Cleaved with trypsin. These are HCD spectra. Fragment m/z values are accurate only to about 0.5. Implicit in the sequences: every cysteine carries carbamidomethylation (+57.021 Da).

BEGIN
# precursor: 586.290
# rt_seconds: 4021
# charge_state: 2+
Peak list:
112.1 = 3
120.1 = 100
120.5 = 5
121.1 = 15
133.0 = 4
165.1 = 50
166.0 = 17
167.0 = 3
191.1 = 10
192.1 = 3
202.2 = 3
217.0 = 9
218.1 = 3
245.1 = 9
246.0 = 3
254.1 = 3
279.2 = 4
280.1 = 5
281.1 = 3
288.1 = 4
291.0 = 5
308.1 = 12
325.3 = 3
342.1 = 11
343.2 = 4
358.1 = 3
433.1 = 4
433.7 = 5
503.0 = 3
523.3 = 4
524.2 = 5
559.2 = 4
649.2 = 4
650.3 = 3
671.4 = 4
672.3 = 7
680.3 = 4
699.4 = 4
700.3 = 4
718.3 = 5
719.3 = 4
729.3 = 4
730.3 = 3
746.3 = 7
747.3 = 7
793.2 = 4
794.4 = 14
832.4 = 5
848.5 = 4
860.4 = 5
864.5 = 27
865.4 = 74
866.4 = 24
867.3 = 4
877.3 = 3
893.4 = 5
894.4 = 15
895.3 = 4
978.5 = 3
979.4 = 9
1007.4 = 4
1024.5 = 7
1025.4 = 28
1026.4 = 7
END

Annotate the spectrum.
  166.0 y1
  279.2 y2
  523.3 y4
  864.5 y7
  1024.5 y8
  308.1 b2
  649.2 b5
  746.3 b6
  893.4 b7
  1007.4 y8-NH3
  729.3 b6-NH3
  280.1 a2
  718.3 a6
  865.4 a7
  978.5 a8

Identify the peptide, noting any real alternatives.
{"FCANRPFLF": 0.99}

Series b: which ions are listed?
b2, b5, b6 and b7.

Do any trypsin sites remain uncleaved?
No missed sites.

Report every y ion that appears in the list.
y1, y2, y4, y7 and y8.

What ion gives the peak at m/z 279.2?
m/z 279.2 is y2: the last 2 residues (LF), charge 1+.